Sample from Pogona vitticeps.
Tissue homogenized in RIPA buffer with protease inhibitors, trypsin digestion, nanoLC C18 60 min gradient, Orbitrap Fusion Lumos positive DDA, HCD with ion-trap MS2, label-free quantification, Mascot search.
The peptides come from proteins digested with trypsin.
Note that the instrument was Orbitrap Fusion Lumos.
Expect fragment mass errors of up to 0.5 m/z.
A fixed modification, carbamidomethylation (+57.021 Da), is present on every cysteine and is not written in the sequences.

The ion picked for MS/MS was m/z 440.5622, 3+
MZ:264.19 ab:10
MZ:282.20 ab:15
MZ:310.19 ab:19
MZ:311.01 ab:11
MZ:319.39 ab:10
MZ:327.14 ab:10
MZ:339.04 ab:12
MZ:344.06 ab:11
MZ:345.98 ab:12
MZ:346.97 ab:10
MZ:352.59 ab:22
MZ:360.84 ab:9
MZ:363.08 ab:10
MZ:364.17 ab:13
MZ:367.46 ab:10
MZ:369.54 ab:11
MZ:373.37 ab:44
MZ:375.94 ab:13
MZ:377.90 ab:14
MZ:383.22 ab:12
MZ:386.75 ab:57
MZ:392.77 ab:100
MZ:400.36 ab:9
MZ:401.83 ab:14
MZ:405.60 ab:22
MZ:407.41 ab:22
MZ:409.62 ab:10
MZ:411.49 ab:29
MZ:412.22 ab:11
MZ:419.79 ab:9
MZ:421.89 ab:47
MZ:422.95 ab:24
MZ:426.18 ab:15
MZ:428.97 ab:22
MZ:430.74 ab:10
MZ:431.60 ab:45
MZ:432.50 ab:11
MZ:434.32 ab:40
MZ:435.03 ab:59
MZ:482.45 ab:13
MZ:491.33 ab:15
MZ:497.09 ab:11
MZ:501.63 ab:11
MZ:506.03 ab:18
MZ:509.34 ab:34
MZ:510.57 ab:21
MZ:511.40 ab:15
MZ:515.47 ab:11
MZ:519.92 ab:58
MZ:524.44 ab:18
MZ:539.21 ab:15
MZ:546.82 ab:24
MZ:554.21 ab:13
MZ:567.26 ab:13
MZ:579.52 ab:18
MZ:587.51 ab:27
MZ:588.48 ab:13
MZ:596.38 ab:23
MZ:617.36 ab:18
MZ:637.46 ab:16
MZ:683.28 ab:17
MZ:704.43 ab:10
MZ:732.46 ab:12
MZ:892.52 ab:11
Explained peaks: 310.19 y2; 509.34 y4; 637.46 y5; 412.22 y7++; 519.92 y10++; 392.77 y11+++; 282.20 b3; 339.04 b4; 426.18 b5; 554.21 b7; 683.28 b8; 506.03 b11++; 587.51 b12++; 491.33 y9++ or y4-H2O; 497.09 b6 or b11-H2O++
Top hit: SGHGSAGEKAKYK, 99%
Modifications: none
Molecular formula: C56H90N18O19
Monoisotopic mass: 1318.6630 Da
Precursor error: +1.4 ppm
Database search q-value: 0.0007
Protein match: Cytochrome b-c1 complex subunit 2, mitochondrial (UQCRC2, A0A6J0U360)
Location: 246-258
Protein's organism: Pogona vitticeps